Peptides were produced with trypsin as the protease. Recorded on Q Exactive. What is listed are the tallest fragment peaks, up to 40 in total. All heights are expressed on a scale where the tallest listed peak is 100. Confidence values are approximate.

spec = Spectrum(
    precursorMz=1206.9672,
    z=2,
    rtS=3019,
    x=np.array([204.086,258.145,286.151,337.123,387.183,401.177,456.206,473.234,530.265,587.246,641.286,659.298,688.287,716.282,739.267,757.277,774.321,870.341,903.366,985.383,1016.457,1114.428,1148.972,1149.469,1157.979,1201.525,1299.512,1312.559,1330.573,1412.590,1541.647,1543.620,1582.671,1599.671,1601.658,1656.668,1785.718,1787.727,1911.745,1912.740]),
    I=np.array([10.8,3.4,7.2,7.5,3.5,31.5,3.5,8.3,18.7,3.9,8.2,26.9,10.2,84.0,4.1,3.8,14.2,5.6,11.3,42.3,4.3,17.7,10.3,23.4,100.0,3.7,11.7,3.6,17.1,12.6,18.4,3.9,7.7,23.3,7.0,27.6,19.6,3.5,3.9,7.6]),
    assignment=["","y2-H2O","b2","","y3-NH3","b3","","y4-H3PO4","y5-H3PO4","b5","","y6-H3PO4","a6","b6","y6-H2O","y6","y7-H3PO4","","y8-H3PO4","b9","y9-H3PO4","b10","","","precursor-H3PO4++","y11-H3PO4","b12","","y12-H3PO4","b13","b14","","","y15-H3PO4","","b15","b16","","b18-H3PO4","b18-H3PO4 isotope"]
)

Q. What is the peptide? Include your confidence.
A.
1. REDEGEPGDEGQLEDEGS[+79.9663]QEK (0.99)

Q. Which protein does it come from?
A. Transcription elongation factor A protein-like 3 (TCEAL3, H9FQJ4, Macaca mulatta), residues 48 to 68; it is shared, with other genes numbering 2.